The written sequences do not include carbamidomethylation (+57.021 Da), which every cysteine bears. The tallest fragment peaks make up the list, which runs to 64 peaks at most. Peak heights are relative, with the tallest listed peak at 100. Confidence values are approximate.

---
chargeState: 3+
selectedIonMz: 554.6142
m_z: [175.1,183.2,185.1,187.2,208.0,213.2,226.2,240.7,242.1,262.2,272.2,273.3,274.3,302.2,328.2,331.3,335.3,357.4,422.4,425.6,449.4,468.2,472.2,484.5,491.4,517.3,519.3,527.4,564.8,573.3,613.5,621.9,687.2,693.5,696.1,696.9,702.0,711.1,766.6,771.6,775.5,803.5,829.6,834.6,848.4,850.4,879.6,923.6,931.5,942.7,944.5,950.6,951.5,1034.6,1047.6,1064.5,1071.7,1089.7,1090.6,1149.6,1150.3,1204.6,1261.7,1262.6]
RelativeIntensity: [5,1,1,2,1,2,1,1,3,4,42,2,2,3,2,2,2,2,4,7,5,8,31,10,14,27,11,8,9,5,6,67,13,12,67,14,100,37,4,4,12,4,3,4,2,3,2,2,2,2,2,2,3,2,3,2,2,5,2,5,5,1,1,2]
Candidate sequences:
#1 LQDTQDKLFWDPR: near certain
Calculated mass: 1660.8209 Da
Precursor error: -0.1 ppm
Explained intensity: 56%
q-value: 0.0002
Residues the ladder does not order: Q5-K7, W10-D11
Marked peaks: {"175.1": "y1 +R", "272.2": "y2 +P", "573.3": "y4 +WD", "1204.6": "y9", "711.1": "y11++ +DT", "517.3": "y12+++ +Q", "242.1": "b2 +LQ", "357.4": "b3 +D", "829.6": "b7", "942.7": "b8 +L", "472.2": "b8++", "1089.7": "b9 +F", "696.1": "b11++ +WD", "944.5": "y7-NH3", "702.0": "y11-H2O++", "687.2": "b11-H2O++ or b11-NH3++", "1090.6": "b9 M+1"}

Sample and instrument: Taxon: Mus musculus. Recorded for this sample: material: testis lysate; treatment: immunoprecipitation with anti-ASB9 antibody; extract: ASB9 immunoprecipitate, in-gel digest. Protease for the digest: trypsin. The mass spectrometer used for acquisition was LTQ Orbitrap Velos. Expect fragment mass errors of up to 0.5 m/z.